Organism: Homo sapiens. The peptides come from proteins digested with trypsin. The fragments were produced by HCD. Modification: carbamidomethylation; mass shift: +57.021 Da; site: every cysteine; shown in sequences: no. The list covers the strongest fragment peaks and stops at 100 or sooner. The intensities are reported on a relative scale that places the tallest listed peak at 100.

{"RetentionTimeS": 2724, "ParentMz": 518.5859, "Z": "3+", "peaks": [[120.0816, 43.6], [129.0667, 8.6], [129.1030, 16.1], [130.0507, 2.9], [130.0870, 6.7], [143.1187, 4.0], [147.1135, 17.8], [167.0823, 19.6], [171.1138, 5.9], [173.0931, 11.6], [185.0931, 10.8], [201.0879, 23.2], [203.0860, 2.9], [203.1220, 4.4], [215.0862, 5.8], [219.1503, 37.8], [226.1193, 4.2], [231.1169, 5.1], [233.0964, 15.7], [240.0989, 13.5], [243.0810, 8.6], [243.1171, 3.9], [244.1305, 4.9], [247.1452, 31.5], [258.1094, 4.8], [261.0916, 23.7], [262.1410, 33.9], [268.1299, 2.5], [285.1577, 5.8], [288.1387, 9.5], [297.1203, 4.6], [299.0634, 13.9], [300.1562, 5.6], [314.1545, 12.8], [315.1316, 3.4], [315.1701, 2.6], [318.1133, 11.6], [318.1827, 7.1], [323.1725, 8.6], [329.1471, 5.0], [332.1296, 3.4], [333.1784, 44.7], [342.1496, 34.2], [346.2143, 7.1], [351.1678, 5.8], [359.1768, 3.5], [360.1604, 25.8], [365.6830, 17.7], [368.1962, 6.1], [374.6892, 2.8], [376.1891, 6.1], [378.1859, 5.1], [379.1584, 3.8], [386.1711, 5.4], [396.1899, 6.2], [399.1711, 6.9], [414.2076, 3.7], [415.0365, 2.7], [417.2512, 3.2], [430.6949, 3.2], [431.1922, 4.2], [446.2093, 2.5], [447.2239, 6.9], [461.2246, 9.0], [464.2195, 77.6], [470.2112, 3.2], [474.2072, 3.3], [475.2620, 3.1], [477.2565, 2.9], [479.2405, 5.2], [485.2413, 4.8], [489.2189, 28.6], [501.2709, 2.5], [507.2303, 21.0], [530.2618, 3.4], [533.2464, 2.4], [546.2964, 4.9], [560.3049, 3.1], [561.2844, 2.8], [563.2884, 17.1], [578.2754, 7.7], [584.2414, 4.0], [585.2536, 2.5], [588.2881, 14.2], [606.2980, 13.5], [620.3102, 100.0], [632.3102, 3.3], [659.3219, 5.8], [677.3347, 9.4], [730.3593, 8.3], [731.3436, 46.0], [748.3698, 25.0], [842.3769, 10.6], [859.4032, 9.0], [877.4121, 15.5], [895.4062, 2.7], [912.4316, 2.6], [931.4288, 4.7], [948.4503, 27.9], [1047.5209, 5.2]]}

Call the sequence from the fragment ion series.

Converting the precursor at m/z 518.5859 (3+) to neutral mass gives 1552.736 Da.

y series read C-terminus first; origin at water plus a proton (19.018):
y1 147.1135: +128.0957 = K
y2 262.1410: +115.0275 = D
y3 333.1784: +71.0374 = A
y4 464.2195: +131.0411 = M
y5 563.2884: +99.0689 = V
y6 620.3102: +57.0218 = G
y7 748.3698: +128.0596 = Q
y8 877.4121: +129.0423 = E
y9 948.4503: +71.0382 = A
y10 1047.5209: +99.0706 = V
End of the y ladder to MH+: 506.22 = residues not identified by this step

b series, N-terminal residue first, counted from a proton (1.007):
b2 261.0916: +260.0843 = a gap that fits E + M (order open)
b3 360.1604: +99.0688 = V
b4 507.2303: +147.0699 = F
b5 606.2980: +99.0677 = V
b6 677.3347: +71.0367 = A

Partial sequence: [260.0843]VFVAEQGVMADK.

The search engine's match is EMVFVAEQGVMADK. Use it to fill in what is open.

EM accounts for the 260.0843 gap (calc. 260.083).
The peptide's calculated mass is 1552.727 Da.

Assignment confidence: 99%
Fragment annotation: 120.0816 (Imm-F) | 129.1030 (y(1)-H2O+) | 130.0870 (y(1)-NH3+) | 143.1187 (int. VA-CO) | 147.1135 (y(1)+) | 171.1138 (int. VA) | 173.0931 (int. AE-CO) | 201.0879 (int. AE) | 203.0860 (int. MA) | 203.1220 (int. MV-CO) | 219.1503 (int. VF-CO) | 231.1169 (int. MV) | 233.0964 (a(2)+) | 240.0989 (int. EQ-H2O) | 243.0810 (b(2)-H2O+) | 244.1305 (y(2)-H2O+) | 247.1452 (int. VF) | 258.1094 (int. EQ) | 261.0916 (b(2)+) | 262.1410 (y(2)+) | 285.1577 (int. QGV) | 288.1387 (int. GVM) | 297.1203 (int. EQG-H2O) | 300.1562 (int. VAE) | 315.1316 (int. EQG) | 315.1701 (y(3)-H2O+) | 318.1133 (int. MAD) | 318.1827 (int. FVA) | 329.1471 (int. AEQ) | 333.1784 (y(3)+) | 342.1496 (b(3)-H2O+) | 346.2143 (int. VFV) | 359.1768 (int. GVMA) | 360.1604 (b(3)+) | 365.6830 (y(7)-H2O++) | 374.6892 (y(7)++) | 378.1859 (int. MVF) | 386.1711 (int. AEQG) | 417.2512 (int. VFVA) | 430.6949 (y(8)-NH3++) | 446.2093 (y(4)-H2O+) | 447.2239 (int. FVAE) | 464.2195 (y(4)+) | 477.2565 (int. MVFV) | 489.2189 (b(4)-H2O+) | 507.2303 (b(4)+) | 563.2884 (y(5)+) | 588.2881 (b(5)-H2O+) | 606.2980 (b(5)+) | 620.3102 (y(6)+) | 659.3219 (b(6)-H2O+) | 677.3347 (b(6)+) | 730.3593 (y(7)-H2O+) | 731.3436 (y(7)-NH3+) | 748.3698 (y(7)+) | 859.4032 (y(8)-H2O+) | 877.4121 (y(8)+) | 931.4288 (y(9)-NH3+) | 948.4503 (y(9)+) | 1047.5209 (y(10)+)